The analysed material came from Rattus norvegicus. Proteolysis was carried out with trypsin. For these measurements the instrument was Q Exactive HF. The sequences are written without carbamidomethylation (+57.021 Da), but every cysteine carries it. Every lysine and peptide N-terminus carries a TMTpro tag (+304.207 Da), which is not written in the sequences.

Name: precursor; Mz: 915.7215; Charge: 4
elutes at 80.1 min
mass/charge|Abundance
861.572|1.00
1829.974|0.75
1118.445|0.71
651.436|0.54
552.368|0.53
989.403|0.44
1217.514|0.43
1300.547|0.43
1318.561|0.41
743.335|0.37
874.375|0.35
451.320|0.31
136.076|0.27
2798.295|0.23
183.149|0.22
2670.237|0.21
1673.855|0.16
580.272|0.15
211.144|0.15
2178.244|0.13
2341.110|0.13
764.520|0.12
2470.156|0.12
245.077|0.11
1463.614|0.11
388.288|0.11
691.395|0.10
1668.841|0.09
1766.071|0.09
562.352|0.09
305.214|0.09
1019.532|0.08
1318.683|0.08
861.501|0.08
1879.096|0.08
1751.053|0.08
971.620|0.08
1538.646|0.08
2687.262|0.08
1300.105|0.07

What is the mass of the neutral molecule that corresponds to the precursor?
It comes to 3658.857 Da, via (m/z − 1.00728) × 4.

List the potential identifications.
* CDYMDEVTYGELEKEEAQPIVTK: very strong

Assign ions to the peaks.
136.076 is imm(Y), 183.149 is int. PI-CO, 211.144 is int. PI, 245.077 is int. DE, 305.214 is cleaved tag, 451.320 is y1, 552.368 is y2, 562.352 is int. EK, 580.272 is b2, 651.436 is y3, 691.395 is int. EKE, 743.335 is b3, 764.520 is y4, 861.572 is y5, 874.375 is b4, 971.620 is y6-H2O, 989.403 is b5, 1118.445 is b6, 1217.514 is b7, 1300.547 is b8-H2O, 1318.561 is b8, 1463.614 is b9-H2O, 1538.646 is b10, 1751.053 is y10

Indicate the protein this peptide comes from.
Heterogeneous nuclear ribonucleoprotein U-like protein 2 (Hnrnpul2, A6HZV0), residues 613 to 635.

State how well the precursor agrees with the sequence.
0.0 ppm, based on a calculated m/z of 915.7215.

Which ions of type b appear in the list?
b2, b3, b4, b5, b6, b7, b8 and b10.

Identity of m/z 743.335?
The signal at m/z 743.335 is annotated b3: the first 3 residues (CDY), charge 1+.